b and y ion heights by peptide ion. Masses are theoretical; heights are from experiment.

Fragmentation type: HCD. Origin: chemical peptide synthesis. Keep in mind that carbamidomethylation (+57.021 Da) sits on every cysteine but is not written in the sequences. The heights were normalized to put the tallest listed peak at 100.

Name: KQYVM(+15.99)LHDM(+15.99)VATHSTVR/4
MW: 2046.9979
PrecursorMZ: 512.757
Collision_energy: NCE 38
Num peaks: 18
175.12 49 y1
257.16 17 b2
274.19 9 y2
300.17 33 y5(2+)
350.69 10 y6(2+)
375.24 22 y3
386.21 5 y7(2+)
450.22 3 b11(3+)
462.27 100 y4
516.25 17 b8(2+)
519.29 5 b4
589.77 9 b9(2+)
599.33 43 y5
635.30 12 y11(2+)
691.85 4 y12(2+)
700.37 40 y6
771.41 36 y7
870.48 13 y8

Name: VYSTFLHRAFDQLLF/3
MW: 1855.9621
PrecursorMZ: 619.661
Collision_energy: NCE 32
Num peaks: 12
166.09 51 y1
263.14 11 b2
279.17 13 y2
350.17 3 b3
538.29 3 b9(2+)
611.82 3 b10(2+)
669.34 31 b11(2+)
733.36 100 b12(2+)
789.91 33 b13(2+)
846.45 5 b14(2+)
848.43 3 b7
1004.53 3 b8

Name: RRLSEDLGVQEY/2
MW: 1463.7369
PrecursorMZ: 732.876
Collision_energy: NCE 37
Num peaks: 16
182.08 30 y1
313.21 3 b2
379.20 100 b6(2+)
426.29 1 b3
435.74 5 b7(2+)
439.18 2 y3
464.25 40 b8(2+)
513.79 13 b9(2+)
577.82 18 b10(2+)
642.34 12 b11(2+)
708.36 2 y6
757.40 16 b6
870.48 1 b7
927.50 12 b8
1026.57 7 b9
1154.63 1 b10

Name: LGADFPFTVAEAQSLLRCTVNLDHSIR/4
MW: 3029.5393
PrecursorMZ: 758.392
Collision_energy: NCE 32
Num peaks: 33
171.11 21 b2
175.12 36 y1
242.15 24 b3
288.20 5 y2
357.18 21 b4
504.25 29 b5
512.29 63 y4
601.30 10 b6
627.32 15 y5
628.34 18 y16(3+)
671.35 7 y17(3+)
685.85 15 y11(2+)
695.03 19 y18(3+)
728.05 9 y19(3+)
740.40 25 y6
742.39 16 y12(2+)
761.73 10 y20(3+)
798.94 16 y13(2+)
842.45 29 y14(2+)
843.11 73 y22(3+)
849.41 13 b8
854.45 24 y7
906.48 26 y15(2+)
930.47 8 y24(3+)
942.00 55 y16(2+)
948.48 12 b9
953.52 8 y8
1006.52 60 y17(2+)
1042.04 100 y18(2+)
1091.57 52 y19(2+)
1142.10 64 y20(2+)
1215.63 20 y21(2+)
1264.16 13 y22(2+)

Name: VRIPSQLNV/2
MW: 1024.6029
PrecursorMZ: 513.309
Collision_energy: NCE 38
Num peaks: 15
118.09 8 y1
232.13 19 y2
233.66 3 b4(2+)
256.18 24 b2
277.18 4 b5(2+)
341.21 5 b6(2+)
345.21 1 y3
369.26 30 b3
397.75 2 b7(2+)
466.31 2 b4
553.35 27 b5
681.40 100 b6
794.49 19 b7
908.53 11 b8
926.54 1 y8

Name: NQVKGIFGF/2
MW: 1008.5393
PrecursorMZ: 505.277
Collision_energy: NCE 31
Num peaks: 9
166.09 100 y1
223.11 61 y2
243.11 47 b2
342.18 18 b3
370.18 13 y3
527.29 13 b5
640.38 20 b6
668.38 21 y6
767.45 36 y7

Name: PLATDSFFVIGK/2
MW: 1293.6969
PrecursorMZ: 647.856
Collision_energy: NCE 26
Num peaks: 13
147.11 31 y1
204.13 31 y2
211.14 100 b2
282.18 53 b3
317.22 12 y3
383.23 14 b4
498.26 12 b5
912.48 25 y8
978.49 17 b9
1013.53 28 y9
1084.57 71 y10
1091.58 14 b10
1197.65 13 y11

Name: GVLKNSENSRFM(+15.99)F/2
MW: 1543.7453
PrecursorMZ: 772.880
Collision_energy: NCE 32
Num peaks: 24
157.10 25 b2
166.09 3 y1
270.18 18 b3
313.12 6 y2
398.28 3 b4
460.19 4 y3
512.32 19 b5
543.29 4 b10(2+)
599.35 3 b6
616.29 4 y4
616.82 3 b11(2+)
638.29 48 y10(2+)
690.34 7 b12(2+)
694.84 29 y11(2+)
703.32 9 y5
728.39 3 b7
744.37 2 y12(2+)
817.37 19 y6
946.41 18 y7
1033.44 49 y8
1085.57 3 b10
1147.48 100 y9
1275.58 25 y10
1388.66 5 y11

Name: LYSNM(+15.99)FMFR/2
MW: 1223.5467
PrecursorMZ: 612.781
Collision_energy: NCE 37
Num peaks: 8
175.12 100 y1
277.15 19 b2
322.19 49 y2
453.23 43 y3
600.30 55 y4
747.33 15 y5
948.41 72 y7
1111.47 18 y8